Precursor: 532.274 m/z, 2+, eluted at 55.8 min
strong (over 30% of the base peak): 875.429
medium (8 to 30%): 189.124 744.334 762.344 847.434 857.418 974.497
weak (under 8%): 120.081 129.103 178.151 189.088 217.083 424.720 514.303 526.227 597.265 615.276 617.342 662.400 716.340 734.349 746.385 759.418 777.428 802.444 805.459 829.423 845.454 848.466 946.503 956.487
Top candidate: EEERAFLVA
Est. probability: 99%
Could also be: none close
Elemental formula: C47H74N12O16 | Cleavages seen: 5 of 8 | Neutral mass: 1062.533 Da | Residues whose order the peaks leave open: E3-A5
Peaks accounted for:
- 189.124: y2+ +VA
- 805.459: y7+
- 615.276: b5+
- 762.344: b6+ +F
- 875.429: b7+ +L
- 974.497: b8+ +V
- 526.227: b4-H2O+
- 597.265: b5-H2O+
- 744.334: b6-H2O+
- 857.418: b7-H2O+
- 956.487: b8-H2O+
- 734.349: a6+
- 847.434: a7+
- 946.503: a8+
- 120.081: imm F

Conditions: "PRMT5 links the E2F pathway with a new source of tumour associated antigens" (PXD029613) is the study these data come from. Species sampled: Homo sapiens. Recorded for this sample: strain: HCT116; material: colon cancer cells. The workflow contained no protease digestion step. Measurements were performed with Orbitrap Fusion Lumos as the instrument.